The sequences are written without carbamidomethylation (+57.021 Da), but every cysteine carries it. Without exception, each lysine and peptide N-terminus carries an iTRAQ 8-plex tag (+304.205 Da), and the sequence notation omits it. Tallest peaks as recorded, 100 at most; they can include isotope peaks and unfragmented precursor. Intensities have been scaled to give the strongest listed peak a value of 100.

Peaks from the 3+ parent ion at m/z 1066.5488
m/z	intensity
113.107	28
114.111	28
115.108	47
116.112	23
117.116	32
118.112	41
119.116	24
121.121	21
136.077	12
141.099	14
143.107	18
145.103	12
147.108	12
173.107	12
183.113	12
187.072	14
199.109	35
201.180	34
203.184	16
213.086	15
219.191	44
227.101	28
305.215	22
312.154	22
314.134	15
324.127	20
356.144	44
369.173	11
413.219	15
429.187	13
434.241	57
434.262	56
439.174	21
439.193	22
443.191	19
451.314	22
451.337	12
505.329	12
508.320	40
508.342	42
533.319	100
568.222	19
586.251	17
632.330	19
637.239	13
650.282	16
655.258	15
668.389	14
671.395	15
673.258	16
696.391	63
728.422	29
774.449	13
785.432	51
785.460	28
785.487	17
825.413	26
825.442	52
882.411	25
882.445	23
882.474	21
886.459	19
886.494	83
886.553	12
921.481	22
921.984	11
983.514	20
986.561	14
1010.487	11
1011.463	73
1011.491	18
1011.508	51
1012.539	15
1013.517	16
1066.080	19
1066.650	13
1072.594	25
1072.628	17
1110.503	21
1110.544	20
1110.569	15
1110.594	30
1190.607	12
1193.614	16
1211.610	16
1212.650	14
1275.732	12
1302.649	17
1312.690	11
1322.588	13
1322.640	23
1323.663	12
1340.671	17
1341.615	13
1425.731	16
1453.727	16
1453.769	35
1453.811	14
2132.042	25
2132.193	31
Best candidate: EVYEGEVTELSPEETESVTGGYGK
Posterior probability: 0.99
Also possible: none
Chemical formula: C125[13C]14H217N31[15N]2O52
Monoisotopic mass: 3196.5761 Da
Precursor error: +15.2 ppm
Share of listed intensity explained: 43%
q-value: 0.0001
Neutral mass: 3196.625 Da
Residues the ladder does not order: S11-E16, S17-V18
Assigned peaks:
m/z 451.31: y1
m/z 508.34: y2
m/z 671.40: y3
m/z 728.42: y4
m/z 785.43: y5
m/z 886.49: y6
m/z 1072.59: y8
m/z 434.26: b1
m/z 533.32: b2
m/z 696.39: b3
m/z 825.44: b4
m/z 882.45: b5
m/z 1011.49: b6
m/z 1110.57: b7
m/z 1211.61: b8
m/z 1340.67: b9
m/z 1453.73: b10
m/z 1193.61: b8-H2O
m/z 1322.64: b9-H2O
m/z 505.33: a2
m/z 668.39: a3
m/z 314.13: internal SPE
m/z 356.14: internal PEE
m/z 136.08: immonium Y
m/z 305.22: whole tag
m/z 113.11: reporter ion
m/z 114.11: reporter ion
m/z 115.11: reporter ion
m/z 116.11: reporter ion
m/z 117.12: reporter ion
m/z 118.11: reporter ion
m/z 119.12: reporter ion
m/z 121.12: reporter ion

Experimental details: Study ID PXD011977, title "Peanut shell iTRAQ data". The sample was taken from Arachis hypogaea. Recorded for this sample: run type: fraction series; material: shell; extract: high-pH reversed-phase peptide fraction; itraq channels: mixed treatment conditions. Proteins were subjected to digestion with trypsin. The spectra were recorded on TripleTOF 5600.